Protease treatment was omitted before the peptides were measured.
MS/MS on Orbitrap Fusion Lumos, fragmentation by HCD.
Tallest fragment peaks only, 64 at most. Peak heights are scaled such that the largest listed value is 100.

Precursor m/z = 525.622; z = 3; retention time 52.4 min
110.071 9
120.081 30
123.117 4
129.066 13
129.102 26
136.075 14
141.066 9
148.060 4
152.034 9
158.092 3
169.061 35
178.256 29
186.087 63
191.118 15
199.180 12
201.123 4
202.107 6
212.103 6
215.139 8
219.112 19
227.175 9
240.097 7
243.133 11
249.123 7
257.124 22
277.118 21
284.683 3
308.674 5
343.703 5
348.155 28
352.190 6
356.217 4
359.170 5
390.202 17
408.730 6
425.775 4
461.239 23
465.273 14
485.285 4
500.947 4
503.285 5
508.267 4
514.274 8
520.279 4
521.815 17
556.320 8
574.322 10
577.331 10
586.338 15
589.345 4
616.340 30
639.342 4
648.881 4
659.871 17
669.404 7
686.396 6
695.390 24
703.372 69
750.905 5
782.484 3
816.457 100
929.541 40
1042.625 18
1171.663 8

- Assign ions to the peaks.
  816.457 (y_7), 703.372 (y_6), 186.087 (b_2), 929.541 (y_8), 169.061 (b_2-NH3), 616.340 (y_5), 120.081 (imm F), 348.155 (int(AFE)), 695.390 (y_12^2), 461.239 (int(AFEL)), 257.124 (b_3), 277.118 (int(FE)), 219.112 (int(AF)), 1042.625 (y_9), 521.815 (y_9^2), 659.871 (y_11^2), 390.202 (int(FEL)), 586.338 (y_10^2), 191.118 (int(AF-CO)), 465.273 (y_8^2), 199.180 (int(LI-CO)), 243.133 (int(EL)), 577.331 (y_10-H2O^2), 227.175 (int(LI)), 1171.663 (y_10), 215.139 (int(EL-CO)), 249.123 (int(FE-CO)), 240.097 (b_3-NH3), 352.190 (y_6^2), 408.730 (y_7^2), 503.285 (int(FELI)), 308.674 (y_5^2), 750.905 (y_13-NH3^2), 201.123 (int(LS)), 148.060 (y_1), 356.217 (int(ELI)), 158.092 (a_2)

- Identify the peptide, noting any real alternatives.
  GQAFELILSPRSKE [99%]